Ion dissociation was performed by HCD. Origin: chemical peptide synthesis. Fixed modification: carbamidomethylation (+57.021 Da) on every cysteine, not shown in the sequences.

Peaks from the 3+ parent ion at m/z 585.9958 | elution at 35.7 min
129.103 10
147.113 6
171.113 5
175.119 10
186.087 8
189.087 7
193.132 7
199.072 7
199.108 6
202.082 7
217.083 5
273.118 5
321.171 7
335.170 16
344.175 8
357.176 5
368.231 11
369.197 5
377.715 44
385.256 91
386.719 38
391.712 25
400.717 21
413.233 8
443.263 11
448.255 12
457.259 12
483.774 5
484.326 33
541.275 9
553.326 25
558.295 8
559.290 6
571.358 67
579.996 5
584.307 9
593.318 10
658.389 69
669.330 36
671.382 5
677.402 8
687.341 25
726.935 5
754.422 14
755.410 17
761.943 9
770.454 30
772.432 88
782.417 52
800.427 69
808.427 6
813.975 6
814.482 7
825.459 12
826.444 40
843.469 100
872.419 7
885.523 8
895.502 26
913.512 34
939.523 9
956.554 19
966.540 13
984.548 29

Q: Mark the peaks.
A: 175.119 y1 +R | 385.256 y3 +PI | 193.132 y3 2+ | 484.326 y4 +V | 571.358 y5 +S | 658.389 y6 +S | 772.432 y7 +N | 386.719 y7 2+ | 843.469 y8 +A | 956.554 y9 +I | 677.402 y12 2+ +RQI | 726.935 y13 2+ +V | 770.454 y14 2+ +S | 813.975 y15 2+ +S | 217.083 b2 +ES | 559.290 b5 +SVR | 687.341 b6 +Q | 344.175 b6 2+ | 800.427 b7 +I | 400.717 b7 2+ | 913.512 b8 +I | 457.259 b8 2+ | 984.548 b9 +A | 593.318 b11 2+ +NS | 368.231 y3-NH3 | 754.422 y7-H2O | 755.410 y7-NH3 | 377.715 y7-H2O 2+ | 825.459 y8-H2O | 826.444 y8-NH3 | 413.233 y8-H2O 2+ | 939.523 y9-NH3 | 761.943 y14-NH3 2+ | 199.072 b2-H2O | 541.275 b5-H2O | 669.330 b6-H2O | 335.170 b6-H2O 2+ | 782.417 b7-H2O | 391.712 b7-H2O 2+ | 895.502 b8-H2O | 448.255 b8-H2O 2+ | 966.540 b9-H2O | 483.774 b9-H2O 2+ | 584.307 b11-H2O 2+ | 189.087 a2 | 579.996 prec-H2O 3+ | 186.087 int AN | 202.082 int NS | 273.118 int ANS | 814.482 y15 2+ M+1

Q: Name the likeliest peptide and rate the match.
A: ESSVRQIIANSSVPIR
How sure: 0.99

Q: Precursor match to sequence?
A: theoretical_mz=585.9952; error=+1.0 ppm.